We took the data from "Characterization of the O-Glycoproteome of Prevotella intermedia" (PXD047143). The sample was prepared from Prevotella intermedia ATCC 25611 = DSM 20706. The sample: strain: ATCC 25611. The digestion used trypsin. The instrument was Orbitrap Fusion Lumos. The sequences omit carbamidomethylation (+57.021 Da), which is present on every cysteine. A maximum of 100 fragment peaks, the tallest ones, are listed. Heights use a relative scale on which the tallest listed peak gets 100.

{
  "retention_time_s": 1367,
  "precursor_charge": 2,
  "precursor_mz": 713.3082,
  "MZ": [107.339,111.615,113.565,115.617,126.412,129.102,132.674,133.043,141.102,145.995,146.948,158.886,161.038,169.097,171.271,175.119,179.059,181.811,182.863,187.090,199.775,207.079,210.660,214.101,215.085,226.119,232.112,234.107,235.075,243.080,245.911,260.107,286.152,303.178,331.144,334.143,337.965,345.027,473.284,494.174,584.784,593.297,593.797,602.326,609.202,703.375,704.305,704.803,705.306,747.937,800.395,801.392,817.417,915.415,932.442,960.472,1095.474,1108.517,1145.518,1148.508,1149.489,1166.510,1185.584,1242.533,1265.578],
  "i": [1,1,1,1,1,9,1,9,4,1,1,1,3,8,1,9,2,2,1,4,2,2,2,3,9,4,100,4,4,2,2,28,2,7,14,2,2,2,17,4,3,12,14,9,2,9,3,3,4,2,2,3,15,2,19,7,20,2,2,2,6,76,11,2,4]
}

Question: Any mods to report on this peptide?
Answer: Yes; dioxidation on M4.

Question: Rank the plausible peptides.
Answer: CVAM[Dioxidation]DNTEGLQR, fairly confident, 90%

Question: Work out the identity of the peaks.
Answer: 133.043 = a1, 175.119 = y1, 207.079 = internal AM[Dioxidation]-CO, 232.112 = a2, 235.075 = internal AM[Dioxidation], 260.107 = b2, 286.152 = y2-NH3, 303.178 = y2, 331.144 = b3, 334.143 = internal VAM[Dioxidation], 473.284 = y4, 494.174 = b4, 602.326 = y5, 609.202 = b5, 703.375 = y6, 704.305 = parent-H2O²⁺, 704.803 = parent-NH3²⁺, 705.306 = parent-NH3²⁺ iso1, 800.395 = y7-NH3, 817.417 = y7, 915.415 = y8-NH3, 932.442 = y8, 1095.474 = y9, 1148.508 = y10-H2O, 1149.489 = y10-NH3, 1166.510 = y10, 1265.578 = y11